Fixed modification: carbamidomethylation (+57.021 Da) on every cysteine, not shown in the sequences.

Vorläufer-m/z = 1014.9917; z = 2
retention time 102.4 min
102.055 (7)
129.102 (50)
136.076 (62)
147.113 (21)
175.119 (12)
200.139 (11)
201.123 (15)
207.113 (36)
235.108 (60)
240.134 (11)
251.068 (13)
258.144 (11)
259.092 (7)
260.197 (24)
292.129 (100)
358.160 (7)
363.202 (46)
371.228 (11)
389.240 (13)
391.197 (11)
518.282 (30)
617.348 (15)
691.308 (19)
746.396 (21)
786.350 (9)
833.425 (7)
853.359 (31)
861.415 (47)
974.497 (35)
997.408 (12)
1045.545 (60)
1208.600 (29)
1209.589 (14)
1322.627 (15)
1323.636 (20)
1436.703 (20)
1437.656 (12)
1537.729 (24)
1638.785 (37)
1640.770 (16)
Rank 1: YAGVTTNNYALDEVEELK - 0.99
PTMs: none | Chemical formula: C89H137N21O33 | Theoretical neutral mass: 2027.9688 Da | Error: +0.0 ppm | Bond coverage: 16 of 17 | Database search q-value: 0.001 | Precursor neutral mass: 2027.969 Da | Cleavage: one end was not made by the enzyme | Stretches of unproven order: Y1-A2
Labelled peaks: [(292.13, "b3"), (136.08, "immonium Y"), (1045.55, "y9"), (235.11, "b2"), (129.10, "y1-18"), (861.42, "y7"), (363.20, "a4"), (1638.79, "y14"), (207.11, "a2"), (974.50, "y8"), (518.28, "y4"), (1208.60, "y10"), (260.20, "y2"), (1537.73, "y13"), (147.11, "y1"), (746.40, "y6"), (1436.70, "y12"), (1323.64, "y11+i"), (1640.77, "b15"), (201.12, "int. VT"), (1322.63, "y11"), (617.35, "y5"), (389.24, "y3"), (258.14, "int. GVT"), (240.13, "int. GVT-18"), (391.20, "b4"), (371.23, "y3-18"), (102.06, "immonium E"), (358.16, "int. LDE"), (259.09, "int. EE")]

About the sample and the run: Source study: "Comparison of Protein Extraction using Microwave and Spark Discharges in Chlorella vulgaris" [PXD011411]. Organism: Chlorella vulgaris. Sample details: material: whole cells; treatment: spark discharge; extract: pellet; time: directly processed. The proteins had been digested by trypsin. Acquired on Q Exactive with HCD.